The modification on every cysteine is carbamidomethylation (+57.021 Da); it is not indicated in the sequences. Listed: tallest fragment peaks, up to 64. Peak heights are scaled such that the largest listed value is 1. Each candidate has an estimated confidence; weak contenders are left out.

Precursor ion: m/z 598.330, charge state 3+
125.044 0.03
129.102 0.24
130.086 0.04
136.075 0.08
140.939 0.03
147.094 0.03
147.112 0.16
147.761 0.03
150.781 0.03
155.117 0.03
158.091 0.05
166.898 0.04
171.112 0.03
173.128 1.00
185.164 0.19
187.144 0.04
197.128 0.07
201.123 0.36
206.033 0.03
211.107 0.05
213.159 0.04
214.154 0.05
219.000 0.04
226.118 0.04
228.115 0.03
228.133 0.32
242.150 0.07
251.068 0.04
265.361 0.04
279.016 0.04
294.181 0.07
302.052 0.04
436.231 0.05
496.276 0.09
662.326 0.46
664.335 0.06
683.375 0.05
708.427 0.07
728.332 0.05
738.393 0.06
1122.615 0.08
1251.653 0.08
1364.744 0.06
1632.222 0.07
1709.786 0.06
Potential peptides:
1. TVVQLEGDNKLVTTFK as its M+1 isotope, 85%
Modifications: none; Molecular formula: C80H134N20O26; Theoretical neutral mass: 1790.9778 Da; Residues whose order the peaks leave open: T1-V2, V3-Q4, G7-K10, L11-V12
Annotated peaks:
147.112	y1
294.181	y2
496.276	y4
708.427	y6
1122.615	y10
1251.653	y11
1364.744	y12
201.123	b2
129.102	y1-H2O
130.086	y1-NH3
738.393	y13-NH3(2+)
173.128	a2
185.164	int LV-CO
213.159	int LV
214.154	int QL-CO
228.133	int VQ
242.150	int QL

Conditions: Material from Homo sapiens was analysed. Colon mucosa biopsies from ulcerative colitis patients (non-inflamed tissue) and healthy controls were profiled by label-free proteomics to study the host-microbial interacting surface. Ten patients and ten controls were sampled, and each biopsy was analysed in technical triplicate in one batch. Conditions of this sample: material: colon mucosa biopsy (sigmoid); clinical group: ulcerative colitis (non-inflamed tissue); method: nanoLC C18, Q Exactive Plus, positive DDA, label-free. Digest: trypsin. Fragmentation mode: HCD.